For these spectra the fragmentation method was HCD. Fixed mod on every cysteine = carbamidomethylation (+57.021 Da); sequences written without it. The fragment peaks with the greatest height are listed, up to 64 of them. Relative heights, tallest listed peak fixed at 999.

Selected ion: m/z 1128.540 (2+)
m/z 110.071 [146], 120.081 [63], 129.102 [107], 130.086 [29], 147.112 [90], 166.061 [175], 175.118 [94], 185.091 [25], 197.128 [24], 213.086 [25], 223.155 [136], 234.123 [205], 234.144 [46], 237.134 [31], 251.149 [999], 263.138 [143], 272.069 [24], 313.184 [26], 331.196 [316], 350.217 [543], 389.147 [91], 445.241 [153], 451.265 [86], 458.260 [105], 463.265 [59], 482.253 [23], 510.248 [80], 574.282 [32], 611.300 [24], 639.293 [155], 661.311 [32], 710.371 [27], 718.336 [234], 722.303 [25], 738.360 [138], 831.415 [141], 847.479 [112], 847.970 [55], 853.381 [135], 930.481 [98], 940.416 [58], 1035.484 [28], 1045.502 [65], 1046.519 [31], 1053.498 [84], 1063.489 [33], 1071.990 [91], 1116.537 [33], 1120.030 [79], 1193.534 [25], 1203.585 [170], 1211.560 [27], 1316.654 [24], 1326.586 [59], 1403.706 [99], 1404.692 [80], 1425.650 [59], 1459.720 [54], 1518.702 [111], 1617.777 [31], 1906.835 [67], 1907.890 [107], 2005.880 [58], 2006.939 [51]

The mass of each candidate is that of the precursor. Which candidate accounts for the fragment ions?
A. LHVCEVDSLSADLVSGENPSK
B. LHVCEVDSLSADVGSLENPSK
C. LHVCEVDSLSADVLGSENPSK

Candidate C. b and y ions that find a matching peak: 26 for A, 27 for B and 29 for C.

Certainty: 99%
Assigned peaks:
| m/z | ion |
|---|---|
| 110.071 | imm. H |
| 129.102 | y1-18 |
| 130.086 | y1-17 |
| 147.112 | y1 |
| 185.091 | internal PS |
| 223.155 | a2 |
| 234.144 | y2 |
| 237.134 | internal HV |
| 251.149 | b2 |
| 313.184 | y3-18 |
| 331.196 | y3 |
| 350.217 | b3 |
| 389.147 | internal VCE |
| 445.241 | y4 |
| 482.253 | a4 |
| 510.248 | b4 |
| 574.282 | y5 |
| 639.293 | b5 |
| 661.311 | y6 |
| 718.336 | y7 |
| 738.360 | b6 |
| 831.415 | y8 |
| 853.381 | b7 |
| 930.481 | y9 |
| 940.416 | b8 |
| 1035.484 | b9-18 |
| 1045.502 | y10 |
| 1053.498 | b9 |
| 1063.489 | y20-17(2+) |
| 1071.990 | y20(2+) |
| 1116.537 | y11 |
| 1120.030 | parent-17(2+) |
| 1193.534 | b11-18 |
| 1203.585 | y12 |
| 1211.560 | b11 |
| 1316.654 | y13 |
| 1326.586 | b12 |
| 1403.706 | y14 |
| 1425.650 | b13 |
| 1518.702 | y15 |
| 1617.777 | y16 |
| 1906.835 | y18 |
| 1907.890 | b18-18 |
| 2005.880 | b19-17 |